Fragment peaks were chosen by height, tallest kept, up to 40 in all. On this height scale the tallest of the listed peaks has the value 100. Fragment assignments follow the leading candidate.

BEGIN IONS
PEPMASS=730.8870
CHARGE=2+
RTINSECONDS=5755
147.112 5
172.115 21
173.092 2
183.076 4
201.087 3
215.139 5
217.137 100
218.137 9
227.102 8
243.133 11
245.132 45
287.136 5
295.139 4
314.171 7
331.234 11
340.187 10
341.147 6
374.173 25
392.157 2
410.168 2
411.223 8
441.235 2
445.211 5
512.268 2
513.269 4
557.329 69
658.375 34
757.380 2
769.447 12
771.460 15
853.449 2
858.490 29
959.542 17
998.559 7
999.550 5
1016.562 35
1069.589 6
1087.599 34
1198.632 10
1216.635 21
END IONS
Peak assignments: 147.112 is y1 | 173.092 is int. EA-CO | 183.076 is int. EA-H2O | 201.087 is int. EA | 215.139 is int. IT | 217.137 is a2 | 227.102 is int. PE | 243.133 is int. LE | 245.132 is b2 | 314.171 is int. LEA | 331.234 is y3 | 340.187 is int. PEL | 374.173 is b3 | 411.223 is int. PELA | 441.235 is int. ITPE | 445.211 is b4 | 557.329 is y5 | 658.375 is y6 | 771.460 is y7 | 858.490 is y8 | 959.542 is y9 | 998.559 is y10-H2O | 1016.562 is y10 | 1069.589 is y11-H2O | 1087.599 is y11 | 1198.632 is y12-H2O | 1216.635 is y12
Peptide: MLEAGTSITPELAK (very strong, 99%)
PTMs: none
Calculated mass: 1459.7592 Da
Precursor error: +0.1 ppm
Explained intensity: 87%
Bond coverage: 10 of 13
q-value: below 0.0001
Source protein: Putative Ni,Fe-hydrogenase I cytochrome b subunit (Bd1410, Q6MN52)
Position in protein: 52-65
Observed mass: 1459.759 Da
Order not fixed by the main ion series: M1-L2, P10-E11, L12-A13

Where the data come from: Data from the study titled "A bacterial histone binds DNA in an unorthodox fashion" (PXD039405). Digestion was done with trypsin. For these spectra the fragmentation method was HCD.